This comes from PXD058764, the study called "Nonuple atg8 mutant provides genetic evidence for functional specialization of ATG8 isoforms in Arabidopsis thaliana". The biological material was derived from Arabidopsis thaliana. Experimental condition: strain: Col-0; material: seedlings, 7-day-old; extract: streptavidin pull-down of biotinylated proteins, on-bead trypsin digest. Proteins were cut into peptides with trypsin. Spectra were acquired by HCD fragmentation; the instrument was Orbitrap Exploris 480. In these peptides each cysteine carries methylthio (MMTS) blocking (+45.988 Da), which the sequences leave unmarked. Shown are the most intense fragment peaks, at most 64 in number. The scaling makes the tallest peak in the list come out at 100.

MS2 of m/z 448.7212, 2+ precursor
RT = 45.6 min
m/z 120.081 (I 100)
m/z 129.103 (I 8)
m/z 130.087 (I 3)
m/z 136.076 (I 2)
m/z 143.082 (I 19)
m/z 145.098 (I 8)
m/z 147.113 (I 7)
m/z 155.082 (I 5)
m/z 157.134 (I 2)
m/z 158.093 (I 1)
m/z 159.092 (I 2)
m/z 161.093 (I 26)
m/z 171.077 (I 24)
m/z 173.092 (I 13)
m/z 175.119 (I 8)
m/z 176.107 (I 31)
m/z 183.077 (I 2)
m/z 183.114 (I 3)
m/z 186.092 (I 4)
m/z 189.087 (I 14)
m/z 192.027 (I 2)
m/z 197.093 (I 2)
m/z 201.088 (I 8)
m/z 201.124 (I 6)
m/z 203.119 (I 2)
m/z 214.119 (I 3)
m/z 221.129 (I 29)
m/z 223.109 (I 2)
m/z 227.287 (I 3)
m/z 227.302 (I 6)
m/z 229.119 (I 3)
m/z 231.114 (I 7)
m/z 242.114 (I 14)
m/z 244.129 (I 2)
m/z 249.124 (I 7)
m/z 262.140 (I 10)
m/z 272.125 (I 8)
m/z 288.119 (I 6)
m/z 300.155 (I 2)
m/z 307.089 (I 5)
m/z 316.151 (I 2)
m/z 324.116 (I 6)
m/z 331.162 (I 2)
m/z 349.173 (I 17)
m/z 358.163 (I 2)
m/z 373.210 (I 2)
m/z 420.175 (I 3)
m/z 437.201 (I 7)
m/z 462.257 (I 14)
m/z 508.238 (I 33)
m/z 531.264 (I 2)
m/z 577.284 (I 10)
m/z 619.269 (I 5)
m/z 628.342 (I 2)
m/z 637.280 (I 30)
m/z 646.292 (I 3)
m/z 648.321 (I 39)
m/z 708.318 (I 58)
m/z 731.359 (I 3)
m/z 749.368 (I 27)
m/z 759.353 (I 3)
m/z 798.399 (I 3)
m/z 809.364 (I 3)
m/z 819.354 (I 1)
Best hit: FTADLSDK [very high]
Molecular formula: C39H61N9O15; Theoretical neutral mass: 895.4287 Da; Bond coverage: 7 of 7; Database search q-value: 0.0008; Neutral mass: 895.428 Da
Peak identities: 120.08: immonium F; 648.32: y(6); 221.13: a(2); 749.37: y(7); 349.17: y(3); 462.26: y(4); 173.09: int. TA; 577.28: y(5); 262.14: y(2); 145.10: int. TA-CO; 129.10: y(1)-H2O; 147.11: y(1); 231.11: b(2)-H2O; 249.12: b(2); 288.12: int. TAD; 201.12: int. LS; 155.08: int. TA-H2O; 229.12: int. DL; 731.36: y(7)-H2O; 130.09: y(1)-NH3; 183.11: int. LS-H2O; 316.15: y(6)-NH3²⁺; 300.16: int. ADL; 331.16: y(3)-H2O; 244.13: y(2)-H2O